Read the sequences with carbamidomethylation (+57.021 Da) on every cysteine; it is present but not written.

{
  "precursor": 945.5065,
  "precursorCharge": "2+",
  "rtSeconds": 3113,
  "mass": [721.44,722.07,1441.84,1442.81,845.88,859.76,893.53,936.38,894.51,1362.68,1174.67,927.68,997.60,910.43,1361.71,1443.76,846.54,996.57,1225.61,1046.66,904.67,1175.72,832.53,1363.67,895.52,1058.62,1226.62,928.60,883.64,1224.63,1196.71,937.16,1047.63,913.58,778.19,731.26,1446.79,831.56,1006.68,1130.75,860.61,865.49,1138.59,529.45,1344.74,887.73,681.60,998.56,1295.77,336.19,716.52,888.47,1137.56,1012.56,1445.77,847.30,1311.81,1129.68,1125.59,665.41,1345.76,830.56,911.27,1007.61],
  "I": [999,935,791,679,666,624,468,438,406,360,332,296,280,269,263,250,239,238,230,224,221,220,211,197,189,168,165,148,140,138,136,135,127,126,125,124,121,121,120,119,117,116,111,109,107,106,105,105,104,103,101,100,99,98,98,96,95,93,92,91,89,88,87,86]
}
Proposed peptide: GDYIPGIKVDGMDVLAVK (0.99)
PTMs: none
Elemental formula: C85H140N20O26S
Monoisotopic mass: 1888.9968 Da
Precursor mass error: +0.9 ppm
Matched intensity: 40%
Backbone bonds with an ion: 8 of 17
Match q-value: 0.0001
Source protein: Pyruvate dehydrogenase E1 component subunit alpha (CHLRE_07g337650v5, A0A2K3DKC3)
Measured neutral mass: 1888.998 Da
Residues the ladder does not order: G1-D2, G6-I7, V9-D10, G11-D13, V14-K18
Fragment matches: b3 336.19 | y5 529.45 | b7 716.52 | y14²⁺ 721.44 | y15²⁺ 778.19 | y8 832.53 | y16²⁺ 859.76 | prec-H2O²⁺ 936.38 | y10 1046.66 | y10+i 1047.63 | b10 1058.62 | y11 1174.67 | y11+i 1175.72 | y13 1344.74 | y13+i 1345.76 | b13 1361.71 | y14 1441.84 | y14+i 1442.81

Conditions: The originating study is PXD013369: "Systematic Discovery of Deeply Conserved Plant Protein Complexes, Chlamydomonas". The sample derives from Chlamydomonas reinhardtii. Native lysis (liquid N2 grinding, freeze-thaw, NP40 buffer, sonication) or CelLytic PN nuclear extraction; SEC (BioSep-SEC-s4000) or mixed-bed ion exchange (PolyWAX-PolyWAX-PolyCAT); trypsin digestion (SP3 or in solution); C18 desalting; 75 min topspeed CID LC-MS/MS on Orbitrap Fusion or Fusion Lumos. Recorded for this sample: run type: fraction series; material: whole cells; fraction: 50. Enzyme used for proteolysis: trypsin. How were the ions fragmented? By CID. The fragment scans are low resolution (about ±0.5 m/z).